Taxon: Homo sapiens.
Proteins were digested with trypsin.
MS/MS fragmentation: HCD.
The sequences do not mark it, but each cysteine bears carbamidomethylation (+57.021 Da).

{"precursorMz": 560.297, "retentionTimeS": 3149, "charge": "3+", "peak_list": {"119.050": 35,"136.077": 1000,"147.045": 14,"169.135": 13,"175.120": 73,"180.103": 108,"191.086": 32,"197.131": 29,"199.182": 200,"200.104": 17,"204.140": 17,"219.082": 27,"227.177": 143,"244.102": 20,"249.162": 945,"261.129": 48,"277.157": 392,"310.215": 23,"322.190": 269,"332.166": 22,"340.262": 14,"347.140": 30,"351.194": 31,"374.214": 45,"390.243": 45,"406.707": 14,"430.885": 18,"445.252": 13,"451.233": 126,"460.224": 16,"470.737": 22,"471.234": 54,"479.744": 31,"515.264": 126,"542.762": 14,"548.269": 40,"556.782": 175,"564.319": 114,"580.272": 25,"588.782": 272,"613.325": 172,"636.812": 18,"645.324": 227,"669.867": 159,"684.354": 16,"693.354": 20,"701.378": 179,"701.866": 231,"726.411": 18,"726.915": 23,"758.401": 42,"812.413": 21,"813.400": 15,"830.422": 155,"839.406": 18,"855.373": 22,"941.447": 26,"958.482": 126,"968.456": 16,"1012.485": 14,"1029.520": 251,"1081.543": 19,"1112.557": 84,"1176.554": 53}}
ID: YLLLM[Oxidation]AQEHLEFR
Chance of being right: 0.99
Molecular formula: C77H119N19O21S | Explained intensity: 93% | Bond coverage: 11 of 12 | Protein: tRNA (guanine(10)-N(2))-methyltransferase TRMT11 (TRMT11, Q7Z4G4) | Residues: 10-22 | Stretches of unproven order: Y1-L2
Fragment assignments:
- 175.120: y1
- 322.190: y2
- 451.233: y3
- 564.319: y4
- 701.378: y5
- 351.194: y5++
- 830.422: y6
- 958.482: y7
- 479.744: y7++
- 1029.520: y8
- 515.264: y8++
- 1176.554: y9
- 588.782: y9++
- 645.324: y10++
- 701.866: y11++
- 277.157: b2
- 390.243: b3
- 684.354: y5-NH3
- 812.413: y6-H2O
- 813.400: y6-NH3
- 406.707: y6-H2O++
- 941.447: y7-NH3
- 470.737: y7-H2O++
- 471.234: y7-NH3++
- 1012.485: y8-NH3
- 1112.557: y9-CH4SO
- 556.782: y9-CH4SO++
- 580.272: y9-NH3++
- 613.325: y10-CH4SO++
- 636.812: y10-NH3++
- 669.867: y11-CH4SO++
- 693.354: y11-NH3++
- 249.162: a2
- 191.086: int M[Oxidation]A-CO
- 199.182: int LL-CO
- 200.104: int AQ
- 219.082: int M[Oxidation]A
- 227.177: int LL
- 261.129: int LM[Oxidation]
- 332.166: int LM[Oxidation]A
- 340.262: int LLL
- 347.140: int M[Oxidation]AQ
- 374.214: int LLM[Oxidation]
- 445.252: int LLM[Oxidation]A
- 460.224: int LM[Oxidation]AQ
- 136.077: imm. Y